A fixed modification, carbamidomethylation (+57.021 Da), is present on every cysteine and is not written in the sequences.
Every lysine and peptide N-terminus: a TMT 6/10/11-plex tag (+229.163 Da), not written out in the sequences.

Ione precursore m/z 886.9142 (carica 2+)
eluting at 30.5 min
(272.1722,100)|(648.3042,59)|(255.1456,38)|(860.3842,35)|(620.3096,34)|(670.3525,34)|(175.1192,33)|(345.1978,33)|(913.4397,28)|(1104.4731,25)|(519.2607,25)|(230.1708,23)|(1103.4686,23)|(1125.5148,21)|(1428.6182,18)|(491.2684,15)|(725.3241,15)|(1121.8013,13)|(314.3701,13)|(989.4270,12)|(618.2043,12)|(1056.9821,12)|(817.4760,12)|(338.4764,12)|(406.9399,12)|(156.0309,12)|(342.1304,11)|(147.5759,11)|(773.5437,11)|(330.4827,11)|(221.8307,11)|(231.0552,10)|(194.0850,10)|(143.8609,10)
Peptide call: DSSEPDENPATEPR
How sure: near certain
Chemical formula: C69[13C]4H114N19[15N]O31
Monoisotopic mass: 1771.8063 Da
Error: +4.2 ppm
Backbone bonds with an ion: 8 of 13
Protein match: Hepatic and glial cell adhesion molecule (Hepacam, Q640R3)
Protein positions: 319-332
Observed mass: 1771.814 Da
Order not shown by the fragments: P5-D6, P9-E12
Marked peaks: 175.1192 is y1, 272.1722 is y2, 670.3525 is y6, 913.4397 is y8, 1125.5148 is y10, 1428.6182 is y13, 345.1978 is b1, 519.2607 is b3, 648.3042 is b4, 860.3842 is b6, 989.4270 is b7, 1103.4686 is b8, 255.1456 is y2-NH3, 491.2684 is a3, 620.3096 is a4, 342.1304 is EPD internal, 230.1708 is tag ion, 1104.4731 is b8 isotope

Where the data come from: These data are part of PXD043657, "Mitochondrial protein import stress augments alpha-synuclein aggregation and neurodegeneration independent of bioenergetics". Sample source (organism): Mus musculus. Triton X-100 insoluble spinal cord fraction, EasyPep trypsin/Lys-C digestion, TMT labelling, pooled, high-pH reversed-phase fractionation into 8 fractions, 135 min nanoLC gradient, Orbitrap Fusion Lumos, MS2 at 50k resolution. Experimental condition: material: spinal cord, Triton X-100 insoluble fraction; extract: 0.5% Triton X-100 insoluble fraction. Cleavage enzyme: trypsin. Acquisition instrument: Orbitrap Fusion Lumos.